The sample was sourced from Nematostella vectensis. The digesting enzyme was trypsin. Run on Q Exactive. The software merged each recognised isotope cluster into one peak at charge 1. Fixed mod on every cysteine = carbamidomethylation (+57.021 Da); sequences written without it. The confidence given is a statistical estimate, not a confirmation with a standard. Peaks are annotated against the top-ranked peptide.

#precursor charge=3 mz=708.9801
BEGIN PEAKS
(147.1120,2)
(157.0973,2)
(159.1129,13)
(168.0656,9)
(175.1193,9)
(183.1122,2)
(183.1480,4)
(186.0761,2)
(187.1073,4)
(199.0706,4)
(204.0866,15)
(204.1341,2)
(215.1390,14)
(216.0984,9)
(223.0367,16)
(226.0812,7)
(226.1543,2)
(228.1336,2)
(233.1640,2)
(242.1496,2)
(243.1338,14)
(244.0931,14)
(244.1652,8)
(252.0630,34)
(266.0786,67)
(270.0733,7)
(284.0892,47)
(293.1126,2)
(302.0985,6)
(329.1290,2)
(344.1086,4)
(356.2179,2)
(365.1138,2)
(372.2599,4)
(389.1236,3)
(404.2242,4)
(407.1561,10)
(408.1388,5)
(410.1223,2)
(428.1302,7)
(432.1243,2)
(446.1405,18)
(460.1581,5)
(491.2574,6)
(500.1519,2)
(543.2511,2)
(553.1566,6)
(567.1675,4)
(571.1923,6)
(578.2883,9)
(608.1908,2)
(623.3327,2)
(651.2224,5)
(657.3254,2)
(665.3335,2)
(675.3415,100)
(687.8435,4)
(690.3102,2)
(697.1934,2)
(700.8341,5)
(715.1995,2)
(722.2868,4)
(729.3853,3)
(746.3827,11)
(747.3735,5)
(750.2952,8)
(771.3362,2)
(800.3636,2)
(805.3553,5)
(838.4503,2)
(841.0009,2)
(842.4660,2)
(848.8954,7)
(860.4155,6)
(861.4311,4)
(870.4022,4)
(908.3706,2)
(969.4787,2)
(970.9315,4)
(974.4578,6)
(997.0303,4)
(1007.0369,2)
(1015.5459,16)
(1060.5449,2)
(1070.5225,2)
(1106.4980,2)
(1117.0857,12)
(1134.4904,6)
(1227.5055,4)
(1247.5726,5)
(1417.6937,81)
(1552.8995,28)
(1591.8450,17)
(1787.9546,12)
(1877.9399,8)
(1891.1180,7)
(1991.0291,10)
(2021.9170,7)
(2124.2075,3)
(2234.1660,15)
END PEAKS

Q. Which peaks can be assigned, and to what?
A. 175.1193 y1; 404.2242 y4; 491.2574 y5; 578.2883 y6; 675.3415 y7; 746.3827 y8; 860.4155 y9; 974.4578 y10; 1134.4904 y11; 244.0931 b2; 407.1561 b3; 651.2224 b5; 750.2952 b6; 657.3254 y7-H2O; 226.0812 b2-H2O; 216.0984 a2; 389.1236 int CNN; 408.1388 int YED; 460.1581 int CNNA

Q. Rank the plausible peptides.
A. NEYEDVIQCNNAPSSGTAR (prob. 0.99)

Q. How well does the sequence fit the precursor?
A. A theoretical m/z of 708.9799 puts the error at +0.3 ppm.

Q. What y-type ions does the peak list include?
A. y1, y4, y5, y6, y7, y8, y9, y10 and y11.

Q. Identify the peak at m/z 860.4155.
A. m/z 860.4155 is identified as y9, representing the last 9 residues (NAPSSGTAR), charge 1+.